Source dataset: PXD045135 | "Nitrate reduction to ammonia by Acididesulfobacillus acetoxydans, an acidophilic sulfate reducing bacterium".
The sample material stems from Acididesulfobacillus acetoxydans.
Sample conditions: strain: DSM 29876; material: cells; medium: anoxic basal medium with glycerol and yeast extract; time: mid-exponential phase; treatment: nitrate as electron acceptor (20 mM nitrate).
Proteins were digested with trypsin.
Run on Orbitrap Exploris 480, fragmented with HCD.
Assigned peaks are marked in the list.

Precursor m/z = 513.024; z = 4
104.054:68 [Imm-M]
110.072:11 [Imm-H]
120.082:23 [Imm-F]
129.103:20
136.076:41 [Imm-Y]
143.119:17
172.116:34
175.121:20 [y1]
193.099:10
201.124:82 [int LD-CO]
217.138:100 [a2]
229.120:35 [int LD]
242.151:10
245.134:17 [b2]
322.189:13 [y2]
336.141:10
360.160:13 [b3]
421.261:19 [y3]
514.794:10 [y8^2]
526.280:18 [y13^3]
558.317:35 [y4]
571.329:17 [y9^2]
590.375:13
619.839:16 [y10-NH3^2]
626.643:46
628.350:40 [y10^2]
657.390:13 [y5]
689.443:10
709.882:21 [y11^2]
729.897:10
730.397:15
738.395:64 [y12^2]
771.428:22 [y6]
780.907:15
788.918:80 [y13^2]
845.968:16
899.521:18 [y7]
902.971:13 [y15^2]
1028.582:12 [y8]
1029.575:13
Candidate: MLDLTGYNLEKNVHVFR 99%
Modifications: none
Chemical formula: C92H145N25O26S
Monoisotopic mass: 2048.0513 Da
Matched intensity: 77%
Backbone bonds with an ion: 15 of 16
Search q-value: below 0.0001
Protein's organism: Acididesulfobacillus acetoxydans
Measured neutral mass: 2048.067 Da
Stretches of unproven order: M1-L2